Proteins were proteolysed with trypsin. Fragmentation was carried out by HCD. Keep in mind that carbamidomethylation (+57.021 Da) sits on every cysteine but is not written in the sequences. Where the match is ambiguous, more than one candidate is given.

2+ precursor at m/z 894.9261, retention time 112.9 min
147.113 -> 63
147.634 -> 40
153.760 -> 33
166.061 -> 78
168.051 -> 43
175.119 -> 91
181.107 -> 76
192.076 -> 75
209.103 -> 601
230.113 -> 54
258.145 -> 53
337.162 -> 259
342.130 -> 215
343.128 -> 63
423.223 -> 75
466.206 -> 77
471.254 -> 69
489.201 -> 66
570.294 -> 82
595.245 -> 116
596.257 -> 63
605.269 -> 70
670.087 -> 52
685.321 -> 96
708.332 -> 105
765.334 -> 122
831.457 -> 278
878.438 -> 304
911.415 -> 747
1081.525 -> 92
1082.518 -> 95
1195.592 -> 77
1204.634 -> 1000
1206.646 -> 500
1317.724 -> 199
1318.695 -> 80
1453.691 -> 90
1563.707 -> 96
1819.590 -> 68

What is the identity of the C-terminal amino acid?
Lysine, i.e. K.

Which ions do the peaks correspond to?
[(147.113, "y1 +K"), (423.223, "y3 +FE"), (570.294, "y4 +F"), (685.321, "y5 +D"), (911.415, "y7 +PE"), (1081.525, "y9 +GI"), (209.103, "b2 +AH"), (337.162, "b3 +Q"), (466.206, "b4 +E"), (595.245, "b5 +E"), (708.332, "b6 +L"), (878.438, "b8 +GI"), (258.145, "y2-H2O"), (1563.707, "y13-NH3"), (181.107, "a2"), (342.130, "internal-PED"), (489.201, "internal-PEDF")]

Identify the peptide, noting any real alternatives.
AHQEELGIPEDFFEK
Probability correct: 99%